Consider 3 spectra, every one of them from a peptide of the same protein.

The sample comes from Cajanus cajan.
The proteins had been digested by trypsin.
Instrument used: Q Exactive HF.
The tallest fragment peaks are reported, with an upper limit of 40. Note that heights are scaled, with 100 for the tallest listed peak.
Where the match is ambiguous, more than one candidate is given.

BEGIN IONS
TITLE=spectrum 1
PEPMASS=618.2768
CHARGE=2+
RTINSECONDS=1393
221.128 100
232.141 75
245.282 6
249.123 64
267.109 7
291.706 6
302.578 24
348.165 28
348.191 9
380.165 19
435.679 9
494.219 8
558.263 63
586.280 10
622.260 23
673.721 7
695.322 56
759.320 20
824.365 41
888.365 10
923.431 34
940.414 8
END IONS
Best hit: TFVEHGM(+15.99)ADGR, very strong
Explained peaks:
221.128  a2
232.141  y2
249.123  b2
267.109  int. EH
348.165  y7-CH4SO^2
348.191  b3
380.165  y7^2
435.679  y8-H2O^2
494.219  y9^2
558.263  y6-CH4SO
586.280  precursor-CH4SO^2
622.260  y6
695.322  y7-CH4SO
759.320  y7
824.365  y8-CH4SO
888.365  y8
923.431  y9-CH4SO
940.414  b9-CH4SO

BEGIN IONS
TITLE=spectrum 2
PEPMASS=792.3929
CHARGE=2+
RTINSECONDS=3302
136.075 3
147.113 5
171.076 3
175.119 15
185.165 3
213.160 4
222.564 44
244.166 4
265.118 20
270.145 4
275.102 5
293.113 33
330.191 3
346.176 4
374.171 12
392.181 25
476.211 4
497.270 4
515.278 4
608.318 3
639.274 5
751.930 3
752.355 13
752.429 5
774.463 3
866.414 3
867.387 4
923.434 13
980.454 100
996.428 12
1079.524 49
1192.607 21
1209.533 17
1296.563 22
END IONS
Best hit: EYVIVGGGNSAGYAAR, very strong
Explained peaks:
136.075  Y immonium
175.119  y1
185.165  int. VI-CO
213.160  int. VI
265.118  a2
275.102  b2-H2O
293.113  b2
374.171  b3-H2O
392.181  b3
608.318  y6
866.414  y9
923.434  y10
980.454  y11
1079.524  y12
1192.607  y13
Likely interfering peptide: STVSGGVEDIYGEDR [z=2] - y4 476.211, y5 639.274, y6 752.355, y7 867.387, y8 996.428, y11 1209.533, y12 1296.563

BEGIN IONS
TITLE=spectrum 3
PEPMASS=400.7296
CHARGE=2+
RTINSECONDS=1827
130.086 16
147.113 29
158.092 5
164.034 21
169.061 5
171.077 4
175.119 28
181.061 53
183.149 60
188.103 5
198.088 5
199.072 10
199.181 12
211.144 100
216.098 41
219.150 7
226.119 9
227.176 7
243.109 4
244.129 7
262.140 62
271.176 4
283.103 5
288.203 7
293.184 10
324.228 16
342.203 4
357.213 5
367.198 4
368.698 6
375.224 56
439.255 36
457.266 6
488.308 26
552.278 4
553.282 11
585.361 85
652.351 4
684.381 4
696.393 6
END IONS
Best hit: SQPLIDK, very strong
Explained peaks:
130.086  y1-NH3
147.113  y1
183.149  int. PL-CO
188.103  a2
198.088  b2-H2O
199.072  b2-NH3
199.181  int. LI-CO
211.144  int. PL
216.098  b2
226.119  int. QP
227.176  int. LI
244.129  y2-H2O
262.140  y2
293.184  y5^2
324.228  int. PLI
342.203  int. LID
357.213  y6^2
375.224  y3
439.255  int. PLID
488.308  y4
585.361  y5
696.393  y6-NH3

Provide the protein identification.
monodehydroascorbate reductase (NADH) (KK1_014061, A0A151SV13).

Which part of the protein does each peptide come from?
EYVIVGGGNSAGYAAR (56-71), TFVEHGMADGR (72-82), SQPLIDK (459-465).

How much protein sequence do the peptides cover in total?
34 of its 491 residues (7%).